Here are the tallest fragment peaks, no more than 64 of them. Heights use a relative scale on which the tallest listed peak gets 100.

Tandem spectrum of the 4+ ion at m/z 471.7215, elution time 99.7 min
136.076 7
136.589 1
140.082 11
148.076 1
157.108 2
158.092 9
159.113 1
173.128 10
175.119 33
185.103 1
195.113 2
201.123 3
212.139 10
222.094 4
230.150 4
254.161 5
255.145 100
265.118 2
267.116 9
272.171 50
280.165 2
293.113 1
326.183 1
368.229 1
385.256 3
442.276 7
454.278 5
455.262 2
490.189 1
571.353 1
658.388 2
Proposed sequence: FGAGCGM(ox)GFGDGRGVGLGPR (55%); FGAGCGM(ox)GFGDGRGVGGLPR (5%)
The order of two neighbouring residues is in doubt.
Ions assigned (first sequence): 136.589 [y2²⁺] | 157.108 [y1-H2O] | 158.092 [y1-NH3] | 175.119 [y1] | 254.161 [y2-H2O] | 255.145 [y2-NH3] | 272.171 [y2] | 442.276 [y4]

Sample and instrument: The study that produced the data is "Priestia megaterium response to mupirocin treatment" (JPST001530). Sample origin: Priestia megaterium NBRC 15308 = ATCC 14581. Experimental condition: strain: NBRC 15308 (ATCC 14581). The digestion used trypsin. Instrument of acquisition: Q Exactive.